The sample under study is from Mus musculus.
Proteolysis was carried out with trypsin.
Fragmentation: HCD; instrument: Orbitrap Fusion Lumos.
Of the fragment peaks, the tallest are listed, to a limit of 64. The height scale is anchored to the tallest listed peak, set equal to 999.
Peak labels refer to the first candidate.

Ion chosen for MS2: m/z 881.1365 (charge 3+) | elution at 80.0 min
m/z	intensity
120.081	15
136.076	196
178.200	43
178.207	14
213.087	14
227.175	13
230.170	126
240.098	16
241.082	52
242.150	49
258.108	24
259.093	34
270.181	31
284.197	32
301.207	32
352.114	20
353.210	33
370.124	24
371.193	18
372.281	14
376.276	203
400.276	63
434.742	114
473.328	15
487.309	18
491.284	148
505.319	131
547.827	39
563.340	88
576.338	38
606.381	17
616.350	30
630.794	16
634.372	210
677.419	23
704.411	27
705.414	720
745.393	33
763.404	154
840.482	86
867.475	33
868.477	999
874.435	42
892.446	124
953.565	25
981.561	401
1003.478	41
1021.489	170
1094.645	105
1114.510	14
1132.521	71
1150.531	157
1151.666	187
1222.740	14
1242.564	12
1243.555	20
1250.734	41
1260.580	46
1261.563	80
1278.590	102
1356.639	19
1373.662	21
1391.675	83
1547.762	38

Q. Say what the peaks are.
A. 136.076 is imm. Y, 227.175 is int(IL), 230.170 is whole tag, 240.098 is int(QE-H2O), 241.082 is int(EE-H2O), 242.150 is int(LQ), 258.108 is int(QE), 259.093 is int(EE), 270.181 is int(LGV), 284.197 is int(ILG), 301.207 is b1, 371.193 is int(LQE), 372.281 is a2, 376.276 is y1, 400.276 is b2, 487.309 is y2-H2O, 505.319 is y2, 563.340 is b3, 606.381 is a4, 616.350 is y3-H2O, 630.794 is y8-H2O++, 634.372 is b4, 677.419 is a5, 705.414 is b5, 745.393 is y4-H2O, 763.404 is y4, 840.482 is a6, 868.477 is b6, 874.435 is y5-H2O, 892.446 is y5, 953.565 is a7, 981.561 is b7, 1003.478 is y6-H2O, 1021.489 is y6, 1094.645 is b8, 1132.521 is y7-H2O, 1150.531 is y7, 1151.666 is b9, 1222.740 is a10, 1250.734 is b10, 1260.580 is y8-H2O, 1261.563 is y8-NH3, 1278.590 is y8, 1373.662 is y9-H2O, 1391.675 is y9, 1547.762 is y11

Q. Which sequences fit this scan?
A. (tmt)-AVYAAYILGVLQEEEEEEK(tmt)
Assignment confidence: almost certain, 99%
Other contenders: none in contention

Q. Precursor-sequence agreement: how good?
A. That is an error of -2.4 ppm, since the calculated m/z is 881.1386.